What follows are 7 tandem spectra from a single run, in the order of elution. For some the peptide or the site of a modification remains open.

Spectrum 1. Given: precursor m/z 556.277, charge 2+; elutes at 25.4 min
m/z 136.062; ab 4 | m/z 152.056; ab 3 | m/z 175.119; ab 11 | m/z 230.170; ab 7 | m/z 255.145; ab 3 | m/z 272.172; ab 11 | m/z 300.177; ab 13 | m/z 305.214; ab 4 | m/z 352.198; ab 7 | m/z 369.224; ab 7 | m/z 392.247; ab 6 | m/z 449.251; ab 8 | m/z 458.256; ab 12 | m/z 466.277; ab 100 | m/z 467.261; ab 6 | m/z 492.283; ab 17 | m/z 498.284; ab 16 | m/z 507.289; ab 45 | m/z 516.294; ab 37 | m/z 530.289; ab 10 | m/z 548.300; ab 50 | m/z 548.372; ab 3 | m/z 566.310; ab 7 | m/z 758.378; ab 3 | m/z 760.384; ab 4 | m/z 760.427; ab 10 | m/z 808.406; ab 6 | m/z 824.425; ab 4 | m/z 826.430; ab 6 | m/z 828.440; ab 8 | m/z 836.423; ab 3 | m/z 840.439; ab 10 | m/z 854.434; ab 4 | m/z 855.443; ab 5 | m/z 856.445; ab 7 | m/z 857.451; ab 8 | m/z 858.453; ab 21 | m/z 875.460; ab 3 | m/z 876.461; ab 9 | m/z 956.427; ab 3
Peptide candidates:
1. [TMTpro]-SSS[Phospho]PPPR: 85%
2. [TMTpro]-SS[Phospho]SPPPR: 10%
Too few site-determining ions to place the modification firmly.
Theoretical neutral mass: 1110.5395 Da
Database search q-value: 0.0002
Precursor neutral mass: 1110.539 Da
Peak identities (best match):
m/z 136.062; ab 4; ion unknown | m/z 152.056; ab 3; ion unknown | m/z 175.119; ab 11; ion y(1) | m/z 230.170; ab 7; ion unknown | m/z 255.145; ab 3; ion y(2)-NH3 | m/z 272.172; ab 11; ion y(2) | m/z 300.177; ab 13; ion unknown | m/z 305.214; ab 4; ion tag ion | m/z 352.198; ab 7; ion y(3)-NH3 | m/z 369.224; ab 7; ion y(3) | m/z 392.247; ab 6; ion b(1) | m/z 449.251; ab 8; ion y(4)-NH3 | m/z 458.256; ab 12; ion unknown | m/z 466.277; ab 100; ion y(4) | m/z 467.261; ab 6; ion unknown | m/z 492.283; ab 17; ion unknown | m/z 498.284; ab 16; ion unknown | m/z 507.289; ab 45; ion p-H3PO4 2+ | m/z 516.294; ab 37; ion unknown | m/z 530.289; ab 10; ion unknown | m/z 548.300; ab 50; ion b(3)-H3PO4 | m/z 548.372; ab 3; ion unknown | m/z 566.310; ab 7; ion unknown | m/z 758.378; ab 3; ion unknown | m/z 760.384; ab 4; ion unknown | m/z 760.427; ab 10; ion unknown | m/z 808.406; ab 6; ion unknown | m/z 824.425; ab 4; ion unknown | m/z 826.430; ab 6; ion unknown | m/z 828.440; ab 8; ion unknown | m/z 836.423; ab 3; ion unknown | m/z 840.439; ab 10; ion unknown | m/z 854.434; ab 4; ion unknown | m/z 855.443; ab 5; ion unknown | m/z 856.445; ab 7; ion unknown | m/z 857.451; ab 8; ion unknown | m/z 858.453; ab 21; ion unknown | m/z 875.460; ab 3; ion unknown | m/z 876.461; ab 9; ion unknown | m/z 956.427; ab 3; ion unknown

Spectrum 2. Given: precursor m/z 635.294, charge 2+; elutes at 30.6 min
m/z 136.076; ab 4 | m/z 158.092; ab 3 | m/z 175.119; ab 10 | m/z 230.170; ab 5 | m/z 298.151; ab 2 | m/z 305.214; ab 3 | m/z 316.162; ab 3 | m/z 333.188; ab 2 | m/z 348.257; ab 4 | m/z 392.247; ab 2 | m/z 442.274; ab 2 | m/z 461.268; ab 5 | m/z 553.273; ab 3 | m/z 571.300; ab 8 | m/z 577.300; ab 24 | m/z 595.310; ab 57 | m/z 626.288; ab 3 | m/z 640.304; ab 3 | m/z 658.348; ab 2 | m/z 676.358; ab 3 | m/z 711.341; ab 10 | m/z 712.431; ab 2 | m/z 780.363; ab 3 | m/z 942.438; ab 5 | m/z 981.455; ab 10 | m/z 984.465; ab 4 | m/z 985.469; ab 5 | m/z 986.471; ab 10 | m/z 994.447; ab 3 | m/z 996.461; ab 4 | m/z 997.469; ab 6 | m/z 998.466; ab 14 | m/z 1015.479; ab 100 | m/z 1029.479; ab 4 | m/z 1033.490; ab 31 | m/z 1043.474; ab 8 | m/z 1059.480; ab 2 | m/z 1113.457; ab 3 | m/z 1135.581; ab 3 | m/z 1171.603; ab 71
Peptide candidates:
1. [TMTpro]-SS[Phospho]ASGYGTR: 90%
Theoretical neutral mass: 1268.5723 Da
Precursor neutral mass: 1268.573 Da
Peak identities:
m/z 136.076; ab 4; ion imm. Y | m/z 158.092; ab 3; ion y(1)-NH3 | m/z 175.119; ab 10; ion y(1) | m/z 230.170; ab 5; ion unknown | m/z 298.151; ab 2; ion unknown | m/z 305.214; ab 3; ion tag ion | m/z 316.162; ab 3; ion y(3)-NH3 | m/z 333.188; ab 2; ion y(3) | m/z 348.257; ab 4; ion unknown | m/z 392.247; ab 2; ion b(1) | m/z 442.274; ab 2; ion unknown | m/z 461.268; ab 5; ion b(2)-H3PO4 | m/z 553.273; ab 3; ion y(5) | m/z 571.300; ab 8; ion unknown | m/z 577.300; ab 24; ion unknown | m/z 595.310; ab 57; ion unknown | m/z 626.288; ab 3; ion p-H2O 2+ | m/z 640.304; ab 3; ion y(6) | m/z 658.348; ab 2; ion unknown | m/z 676.358; ab 3; ion b(5)-H3PO4 | m/z 711.341; ab 10; ion y(7) | m/z 712.431; ab 2; ion unknown | m/z 780.363; ab 3; ion y(8)-H3PO4 | m/z 942.438; ab 5; ion unknown | m/z 981.455; ab 10; ion unknown | m/z 984.465; ab 4; ion unknown | m/z 985.469; ab 5; ion unknown | m/z 986.471; ab 10; ion unknown | m/z 994.447; ab 3; ion unknown | m/z 996.461; ab 4; ion unknown | m/z 997.469; ab 6; ion unknown | m/z 998.466; ab 14; ion unknown | m/z 1015.479; ab 100; ion unknown | m/z 1029.479; ab 4; ion unknown | m/z 1033.490; ab 31; ion unknown | m/z 1043.474; ab 8; ion unknown | m/z 1059.480; ab 2; ion unknown | m/z 1113.457; ab 3; ion unknown | m/z 1135.581; ab 3; ion unknown | m/z 1171.603; ab 71; ion unknown

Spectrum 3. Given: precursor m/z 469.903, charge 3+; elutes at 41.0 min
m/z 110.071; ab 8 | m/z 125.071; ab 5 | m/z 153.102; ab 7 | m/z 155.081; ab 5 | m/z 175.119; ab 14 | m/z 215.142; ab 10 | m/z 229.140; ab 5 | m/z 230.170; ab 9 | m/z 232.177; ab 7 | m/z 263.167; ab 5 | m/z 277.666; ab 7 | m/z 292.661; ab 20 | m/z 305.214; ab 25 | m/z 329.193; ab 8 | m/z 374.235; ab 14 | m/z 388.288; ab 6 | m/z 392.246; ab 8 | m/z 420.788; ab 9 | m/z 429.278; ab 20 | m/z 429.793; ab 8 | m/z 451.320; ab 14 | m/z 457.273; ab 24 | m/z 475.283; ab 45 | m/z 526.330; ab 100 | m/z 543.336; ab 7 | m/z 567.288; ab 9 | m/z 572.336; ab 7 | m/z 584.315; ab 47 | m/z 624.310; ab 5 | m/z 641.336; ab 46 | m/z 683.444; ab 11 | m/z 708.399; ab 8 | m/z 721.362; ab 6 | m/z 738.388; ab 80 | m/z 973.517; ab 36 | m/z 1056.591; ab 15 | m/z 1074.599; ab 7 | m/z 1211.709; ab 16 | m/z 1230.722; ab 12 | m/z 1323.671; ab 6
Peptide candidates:
1. [TMTpro]-ST[Phospho]PPGPPNTR: 90%
2. [TMTpro]-S[Phospho]TPPGPPNTR: 5%
Too few site-determining ions to place the modification firmly.
Theoretical neutral mass: 1406.6880 Da
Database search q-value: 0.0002
Precursor neutral mass: 1406.687 Da
Peak identities (best match):
m/z 110.071; ab 8; ion unknown | m/z 125.071; ab 5; ion unknown | m/z 153.102; ab 7; ion unknown | m/z 155.081; ab 5; ion internal PG | m/z 175.119; ab 14; ion y(1) | m/z 215.142; ab 10; ion unknown | m/z 229.140; ab 5; ion unknown | m/z 230.170; ab 9; ion unknown | m/z 232.177; ab 7; ion unknown | m/z 263.167; ab 5; ion unknown | m/z 277.666; ab 7; ion unknown | m/z 292.661; ab 20; ion y(5) 2+ | m/z 305.214; ab 25; ion tag ion | m/z 329.193; ab 8; ion unknown | m/z 374.235; ab 14; ion unknown | m/z 388.288; ab 6; ion unknown | m/z 392.246; ab 8; ion b(1) | m/z 420.788; ab 9; ion unknown | m/z 429.278; ab 20; ion unknown | m/z 429.793; ab 8; ion unknown | m/z 451.320; ab 14; ion unknown | m/z 457.273; ab 24; ion unknown | m/z 475.283; ab 45; ion b(2)-H3PO4 | m/z 526.330; ab 100; ion unknown | m/z 543.336; ab 7; ion unknown | m/z 567.288; ab 9; ion y(5)-NH3 | m/z 572.336; ab 7; ion b(3)-H3PO4 | m/z 584.315; ab 47; ion y(5) | m/z 624.310; ab 5; ion y(6)-NH3 | m/z 641.336; ab 46; ion y(6) | m/z 683.444; ab 11; ion unknown | m/z 708.399; ab 8; ion unknown | m/z 721.362; ab 6; ion y(7)-NH3 | m/z 738.388; ab 80; ion y(7) | m/z 973.517; ab 36; ion unknown | m/z 1056.591; ab 15; ion unknown | m/z 1074.599; ab 7; ion unknown | m/z 1211.709; ab 16; ion unknown | m/z 1230.722; ab 12; ion unknown | m/z 1323.671; ab 6; ion unknown

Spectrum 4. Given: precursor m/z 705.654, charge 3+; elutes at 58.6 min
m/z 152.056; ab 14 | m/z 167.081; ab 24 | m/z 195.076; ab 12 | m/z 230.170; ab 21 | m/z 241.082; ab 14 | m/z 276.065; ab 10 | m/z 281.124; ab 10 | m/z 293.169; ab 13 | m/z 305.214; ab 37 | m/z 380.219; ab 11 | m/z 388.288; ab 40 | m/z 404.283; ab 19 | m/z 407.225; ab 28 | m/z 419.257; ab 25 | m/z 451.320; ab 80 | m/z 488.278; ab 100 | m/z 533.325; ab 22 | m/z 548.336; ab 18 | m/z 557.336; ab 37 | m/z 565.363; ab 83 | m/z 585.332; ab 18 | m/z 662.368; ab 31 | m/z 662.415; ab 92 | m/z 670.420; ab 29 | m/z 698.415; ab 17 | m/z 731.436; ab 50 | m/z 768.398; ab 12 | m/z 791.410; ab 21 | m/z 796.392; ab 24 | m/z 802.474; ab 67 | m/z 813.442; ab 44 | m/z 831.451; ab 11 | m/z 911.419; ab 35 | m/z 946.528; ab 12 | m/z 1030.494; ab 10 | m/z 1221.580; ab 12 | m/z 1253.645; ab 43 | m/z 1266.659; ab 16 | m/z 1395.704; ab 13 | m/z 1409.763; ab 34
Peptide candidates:
1. [TMTpro]-NS[Phospho]PLDC[Carbamidomethyl]GSAS[Phospho]PNK[TMTpro]: 99%
Theoretical neutral mass: 2113.9402 Da
Precursor neutral mass: 2113.940 Da
Peak identities:
m/z 152.056; ab 14; ion unknown | m/z 167.081; ab 24; ion unknown | m/z 195.076; ab 12; ion unknown | m/z 230.170; ab 21; ion unknown | m/z 241.082; ab 14; ion unknown | m/z 276.065; ab 10; ion internal DC[Carbamidomethyl] | m/z 281.124; ab 10; ion unknown | m/z 293.169; ab 13; ion unknown | m/z 305.214; ab 37; ion tag ion | m/z 380.219; ab 11; ion unknown | m/z 388.288; ab 40; ion unknown | m/z 404.283; ab 19; ion unknown | m/z 407.225; ab 28; ion unknown | m/z 419.257; ab 25; ion b(1) | m/z 451.320; ab 80; ion y(1) | m/z 488.278; ab 100; ion b(2)-H3PO4 | m/z 533.325; ab 22; ion unknown | m/z 548.336; ab 18; ion y(2)-NH3 | m/z 557.336; ab 37; ion unknown | m/z 565.363; ab 83; ion y(2) | m/z 585.332; ab 18; ion b(3)-H3PO4 | m/z 662.368; ab 31; ion unknown | m/z 662.415; ab 92; ion y(3) | m/z 670.420; ab 29; ion unknown | m/z 698.415; ab 17; ion b(4)-H3PO4 | m/z 731.436; ab 50; ion y(4)-H3PO4 | m/z 768.398; ab 12; ion a(4) | m/z 791.410; ab 21; ion unknown | m/z 796.392; ab 24; ion b(4) | m/z 802.474; ab 67; ion y(5)-H3PO4 | m/z 813.442; ab 44; ion b(5)-H3PO4 | m/z 831.451; ab 11; ion unknown | m/z 911.419; ab 35; ion b(5) | m/z 946.528; ab 12; ion y(7)-H3PO4 | m/z 1030.494; ab 10; ion b(7)-H3PO4 | m/z 1221.580; ab 12; ion y(9)-H3PO4 | m/z 1253.645; ab 43; ion unknown | m/z 1266.659; ab 16; ion unknown | m/z 1395.704; ab 13; ion unknown | m/z 1409.763; ab 34; ion unknown

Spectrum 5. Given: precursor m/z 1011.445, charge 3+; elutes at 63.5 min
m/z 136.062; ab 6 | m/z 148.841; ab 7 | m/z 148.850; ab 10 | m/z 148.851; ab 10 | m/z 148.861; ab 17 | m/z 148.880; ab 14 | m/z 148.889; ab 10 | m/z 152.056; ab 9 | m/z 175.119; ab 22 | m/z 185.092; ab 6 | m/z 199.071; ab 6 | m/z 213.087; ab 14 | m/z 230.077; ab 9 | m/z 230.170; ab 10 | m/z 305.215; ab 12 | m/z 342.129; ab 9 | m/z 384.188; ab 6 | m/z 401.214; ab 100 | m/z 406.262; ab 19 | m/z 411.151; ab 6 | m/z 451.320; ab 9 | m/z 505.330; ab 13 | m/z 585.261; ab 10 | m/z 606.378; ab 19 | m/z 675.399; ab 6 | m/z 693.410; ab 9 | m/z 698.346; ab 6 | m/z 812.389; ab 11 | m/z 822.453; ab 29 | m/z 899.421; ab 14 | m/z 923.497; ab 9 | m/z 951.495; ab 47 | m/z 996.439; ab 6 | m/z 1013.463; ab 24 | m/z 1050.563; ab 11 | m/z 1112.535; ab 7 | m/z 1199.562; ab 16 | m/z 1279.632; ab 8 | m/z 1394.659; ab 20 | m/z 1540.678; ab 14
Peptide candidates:
1. [TMTpro]-TVTSEEVNDDPDESVNSNIS[Phospho]DPER: 99%
Theoretical neutral mass: 3031.3104 Da
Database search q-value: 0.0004
Precursor neutral mass: 3031.313 Da
Peak identities:
m/z 136.062; ab 6; ion unknown | m/z 148.841; ab 7; ion unknown | m/z 148.850; ab 10; ion unknown | m/z 148.851; ab 10; ion unknown | m/z 148.861; ab 17; ion unknown | m/z 148.880; ab 14; ion unknown | m/z 148.889; ab 10; ion unknown | m/z 152.056; ab 9; ion unknown | m/z 175.119; ab 22; ion y(1) | m/z 185.092; ab 6; ion internal DP-CO | m/z 199.071; ab 6; ion unknown | m/z 213.087; ab 14; ion internal DP | m/z 230.077; ab 9; ion internal ND | m/z 230.170; ab 10; ion unknown | m/z 305.215; ab 12; ion tag ion | m/z 342.129; ab 9; ion internal PDE | m/z 384.188; ab 6; ion y(3)-NH3 | m/z 401.214; ab 100; ion y(3) | m/z 406.262; ab 19; ion b(1) | m/z 411.151; ab 6; ion unknown | m/z 451.320; ab 9; ion unknown | m/z 505.330; ab 13; ion b(2) | m/z 585.261; ab 10; ion y(5)-H3PO4 | m/z 606.378; ab 19; ion b(3) | m/z 675.399; ab 6; ion b(4)-H2O | m/z 693.410; ab 9; ion b(4) | m/z 698.346; ab 6; ion y(6)-H3PO4 | m/z 812.389; ab 11; ion y(7)-H3PO4 | m/z 822.453; ab 29; ion b(5) | m/z 899.421; ab 14; ion y(8)-H3PO4 | m/z 923.497; ab 9; ion a(6) | m/z 951.495; ab 47; ion b(6) | m/z 996.439; ab 6; ion unknown | m/z 1013.463; ab 24; ion y(9)-H3PO4 | m/z 1050.563; ab 11; ion b(7) | m/z 1112.535; ab 7; ion y(10)-H3PO4 | m/z 1199.562; ab 16; ion y(11)-H3PO4 | m/z 1279.632; ab 8; ion b(9) | m/z 1394.659; ab 20; ion b(10) | m/z 1540.678; ab 14; ion y(14)-H3PO4

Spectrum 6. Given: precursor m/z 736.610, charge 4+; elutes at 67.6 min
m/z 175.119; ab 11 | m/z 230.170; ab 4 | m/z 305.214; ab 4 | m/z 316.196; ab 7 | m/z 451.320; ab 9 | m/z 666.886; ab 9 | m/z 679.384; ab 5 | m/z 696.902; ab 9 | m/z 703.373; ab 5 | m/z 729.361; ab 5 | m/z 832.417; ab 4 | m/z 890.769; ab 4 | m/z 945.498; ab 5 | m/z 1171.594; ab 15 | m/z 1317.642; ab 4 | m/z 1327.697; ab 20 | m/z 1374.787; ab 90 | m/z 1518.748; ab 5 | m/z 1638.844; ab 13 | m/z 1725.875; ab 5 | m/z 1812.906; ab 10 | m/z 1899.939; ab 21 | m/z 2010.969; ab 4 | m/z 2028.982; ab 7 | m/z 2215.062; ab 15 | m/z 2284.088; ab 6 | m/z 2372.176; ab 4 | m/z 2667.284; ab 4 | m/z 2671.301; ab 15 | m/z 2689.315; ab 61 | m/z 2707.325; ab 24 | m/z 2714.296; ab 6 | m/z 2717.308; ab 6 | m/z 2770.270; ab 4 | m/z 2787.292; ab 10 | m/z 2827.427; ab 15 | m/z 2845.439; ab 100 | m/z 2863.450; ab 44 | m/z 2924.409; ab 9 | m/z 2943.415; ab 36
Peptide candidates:
1. [TMTpro]-T[Phospho]RSWESSSPVDRPELEAASPTTR: 60%
2. [TMTpro]-TRS[Phospho]WESSSPVDRPELEAASPTTR: 35%
Too few site-determining ions to place the modification firmly.
Precursor neutral mass: 2942.411 Da
Peak identities (best match):
m/z 175.119; ab 11; ion y(1) | m/z 230.170; ab 4; ion unknown | m/z 305.214; ab 4; ion tag ion | m/z 316.196; ab 7; ion b(3)-H3PO4 2+ | m/z 451.320; ab 9; ion unknown | m/z 666.886; ab 9; ion unknown | m/z 679.384; ab 5; ion unknown | m/z 696.902; ab 9; ion unknown | m/z 703.373; ab 5; ion y(7) | m/z 729.361; ab 5; ion b(3) | m/z 832.417; ab 4; ion y(8) | m/z 890.769; ab 4; ion unknown | m/z 945.498; ab 5; ion y(9) | m/z 1171.594; ab 15; ion y(11) | m/z 1317.642; ab 4; ion unknown | m/z 1327.697; ab 20; ion y(12) | m/z 1374.787; ab 90; ion unknown | m/z 1518.748; ab 5; ion b(11)-H3PO4 | m/z 1638.844; ab 13; ion y(15) | m/z 1725.875; ab 5; ion y(16) | m/z 1812.906; ab 10; ion y(17) | m/z 1899.939; ab 21; ion y(18) | m/z 2010.969; ab 4; ion y(19)-H2O | m/z 2028.982; ab 7; ion y(19) | m/z 2215.062; ab 15; ion y(20) | m/z 2284.088; ab 6; ion y(21)-H2O | m/z 2372.176; ab 4; ion b(19)-H3PO4 | m/z 2667.284; ab 4; ion unknown | m/z 2671.301; ab 15; ion unknown | m/z 2689.315; ab 61; ion unknown | m/z 2707.325; ab 24; ion unknown | m/z 2714.296; ab 6; ion unknown | m/z 2717.308; ab 6; ion unknown | m/z 2770.270; ab 4; ion unknown | m/z 2787.292; ab 10; ion unknown | m/z 2827.427; ab 15; ion unknown | m/z 2845.439; ab 100; ion unknown | m/z 2863.450; ab 44; ion unknown | m/z 2924.409; ab 9; ion unknown | m/z 2943.415; ab 36; ion p

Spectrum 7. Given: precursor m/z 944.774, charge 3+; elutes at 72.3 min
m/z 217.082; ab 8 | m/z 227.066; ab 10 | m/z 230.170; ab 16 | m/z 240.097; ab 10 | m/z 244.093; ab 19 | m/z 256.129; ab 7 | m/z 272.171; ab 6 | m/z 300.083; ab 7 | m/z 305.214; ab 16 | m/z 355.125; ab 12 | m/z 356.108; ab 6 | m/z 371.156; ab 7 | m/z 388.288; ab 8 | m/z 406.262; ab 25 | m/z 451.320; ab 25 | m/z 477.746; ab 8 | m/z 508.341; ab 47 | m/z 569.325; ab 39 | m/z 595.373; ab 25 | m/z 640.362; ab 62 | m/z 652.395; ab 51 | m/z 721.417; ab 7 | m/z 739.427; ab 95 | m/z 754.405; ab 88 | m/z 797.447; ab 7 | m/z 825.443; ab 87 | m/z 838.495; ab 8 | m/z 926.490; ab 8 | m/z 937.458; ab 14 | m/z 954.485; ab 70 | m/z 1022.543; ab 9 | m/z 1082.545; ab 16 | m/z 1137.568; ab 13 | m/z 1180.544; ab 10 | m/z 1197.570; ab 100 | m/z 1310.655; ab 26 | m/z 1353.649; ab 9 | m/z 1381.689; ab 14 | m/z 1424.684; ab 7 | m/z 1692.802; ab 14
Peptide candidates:
1. [TMTpro]-TYANAEQDLASEDDS[Phospho]VSGSGK[TMTpro]: 95%
Theoretical neutral mass: 2831.2995 Da
Precursor neutral mass: 2831.300 Da
Peak identities:
m/z 217.082; ab 8; ion internal SE | m/z 227.066; ab 10; ion unknown | m/z 230.170; ab 16; ion unknown | m/z 240.097; ab 10; ion unknown | m/z 244.093; ab 19; ion internal QD | m/z 256.129; ab 7; ion unknown | m/z 272.171; ab 6; ion unknown | m/z 300.083; ab 7; ion unknown | m/z 305.214; ab 16; ion tag ion | m/z 355.125; ab 12; ion unknown | m/z 356.108; ab 6; ion unknown | m/z 371.156; ab 7; ion unknown | m/z 388.288; ab 8; ion unknown | m/z 406.262; ab 25; ion b(1) | m/z 451.320; ab 25; ion y(1) | m/z 477.746; ab 8; ion unknown | m/z 508.341; ab 47; ion y(2) | m/z 569.325; ab 39; ion b(2) | m/z 595.373; ab 25; ion y(3) | m/z 640.362; ab 62; ion b(3) | m/z 652.395; ab 51; ion y(4) | m/z 721.417; ab 7; ion y(5)-H2O | m/z 739.427; ab 95; ion y(5) | m/z 754.405; ab 88; ion b(4) | m/z 797.447; ab 7; ion a(5) | m/z 825.443; ab 87; ion b(5) | m/z 838.495; ab 8; ion y(6) | m/z 926.490; ab 8; ion a(6) | m/z 937.458; ab 14; ion b(6)-NH3 | m/z 954.485; ab 70; ion b(6) | m/z 1022.543; ab 9; ion y(8)-H3PO4 | m/z 1082.545; ab 16; ion b(7) | m/z 1137.568; ab 13; ion y(9)-H3PO4 | m/z 1180.544; ab 10; ion b(8)-NH3 | m/z 1197.570; ab 100; ion b(8) | m/z 1310.655; ab 26; ion b(9) | m/z 1353.649; ab 9; ion y(11)-H3PO4 | m/z 1381.689; ab 14; ion b(10) | m/z 1424.684; ab 7; ion y(12)-H3PO4 | m/z 1692.802; ab 14; ion unknown

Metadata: Taxonomy: Mus musculus. Experimental condition: material: chondrocytes; extract: phosphopeptide enriched (Fe-NTA); fraction: 10. The proteins were cleaved with trypsin. Measured on Orbitrap Fusion Lumos.